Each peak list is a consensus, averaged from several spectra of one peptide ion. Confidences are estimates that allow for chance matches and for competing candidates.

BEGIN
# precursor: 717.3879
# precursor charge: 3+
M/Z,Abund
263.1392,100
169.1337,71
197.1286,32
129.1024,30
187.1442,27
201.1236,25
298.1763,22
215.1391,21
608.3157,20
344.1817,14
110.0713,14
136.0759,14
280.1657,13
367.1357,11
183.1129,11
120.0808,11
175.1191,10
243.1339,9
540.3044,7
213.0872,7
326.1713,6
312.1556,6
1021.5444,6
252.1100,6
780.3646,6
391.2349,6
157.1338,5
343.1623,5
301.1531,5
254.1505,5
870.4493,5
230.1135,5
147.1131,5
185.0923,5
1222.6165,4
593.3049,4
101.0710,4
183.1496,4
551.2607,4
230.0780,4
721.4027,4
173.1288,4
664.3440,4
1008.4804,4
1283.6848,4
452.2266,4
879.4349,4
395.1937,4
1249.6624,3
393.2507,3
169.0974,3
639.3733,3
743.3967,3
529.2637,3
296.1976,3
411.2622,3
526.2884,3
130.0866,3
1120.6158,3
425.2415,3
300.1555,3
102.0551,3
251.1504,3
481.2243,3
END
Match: LDPVTLEVTQAIHNDLKPF (0.90)
PTMs: none | Chemical formula: C98H156N24O30 | Share of listed intensity explained: 40% | Protein: Uncharacterized protein YncE (yncE, P76116) | Position in protein: 74-92 | Species: Escherichia coli
Ion assignments:
y2: 263.1392
a2: 201.1236
a3: 298.1763
int. TLE: 344.1817
imm H: 110.0713
int. HND: 367.1357
imm F: 120.0808
int. PVTLE: 540.3044
b3: 326.1713
int. DPV: 312.1556
y3: 391.2349
int. NDL: 343.1623
int. TQA: 301.1531
y7: 870.4493
imm Q: 101.0710
y11: 1283.6848
b6: 639.3733
int. PVTL: 411.2622
b5: 526.2884
b4: 425.2415
imm E: 102.0551

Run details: Organism of origin: Escherichia coli. The spectra were recorded with HCD fragmentation.